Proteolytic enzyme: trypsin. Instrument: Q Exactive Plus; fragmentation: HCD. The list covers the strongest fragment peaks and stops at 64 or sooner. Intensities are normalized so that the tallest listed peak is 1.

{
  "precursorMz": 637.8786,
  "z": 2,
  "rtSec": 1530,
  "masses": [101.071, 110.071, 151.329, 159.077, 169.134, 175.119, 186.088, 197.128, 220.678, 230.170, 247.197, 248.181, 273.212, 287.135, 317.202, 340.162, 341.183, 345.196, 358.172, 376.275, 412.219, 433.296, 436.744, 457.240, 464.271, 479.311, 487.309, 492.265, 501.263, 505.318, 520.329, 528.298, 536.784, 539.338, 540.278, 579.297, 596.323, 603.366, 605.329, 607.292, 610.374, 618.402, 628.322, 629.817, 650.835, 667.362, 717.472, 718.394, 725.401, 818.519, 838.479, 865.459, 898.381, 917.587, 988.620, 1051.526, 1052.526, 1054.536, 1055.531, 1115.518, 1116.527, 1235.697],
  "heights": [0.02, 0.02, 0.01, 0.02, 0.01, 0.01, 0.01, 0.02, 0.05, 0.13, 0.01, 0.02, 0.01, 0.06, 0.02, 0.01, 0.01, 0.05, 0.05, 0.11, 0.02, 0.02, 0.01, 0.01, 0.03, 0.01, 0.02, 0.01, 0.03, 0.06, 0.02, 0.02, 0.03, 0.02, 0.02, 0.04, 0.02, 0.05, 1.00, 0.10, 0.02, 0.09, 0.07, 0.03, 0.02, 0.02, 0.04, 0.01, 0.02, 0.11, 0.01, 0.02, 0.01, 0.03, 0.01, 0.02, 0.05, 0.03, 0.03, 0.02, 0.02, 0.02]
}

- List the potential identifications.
  TGQAVTVLEK[TMT6plex], 99%

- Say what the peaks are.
  101.07 → Q immonium
159.08 → b2
230.17 → intact tag
287.14 → b3
340.16 → b4-H2O
358.17 → b4
376.28 → y1
457.24 → b5
487.31 → y2-H2O
505.32 → y2
540.28 → b6-H2O
618.40 → y3
717.47 → y4
818.52 → y5
917.59 → y6
988.62 → y7

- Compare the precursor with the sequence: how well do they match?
  The error is -1.4 ppm relative to the theoretical m/z of 637.8795.

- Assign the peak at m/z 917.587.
  The annotation at m/z 917.587 is y6, which stands for the last 6 residues (VTVLEK), charge 1+.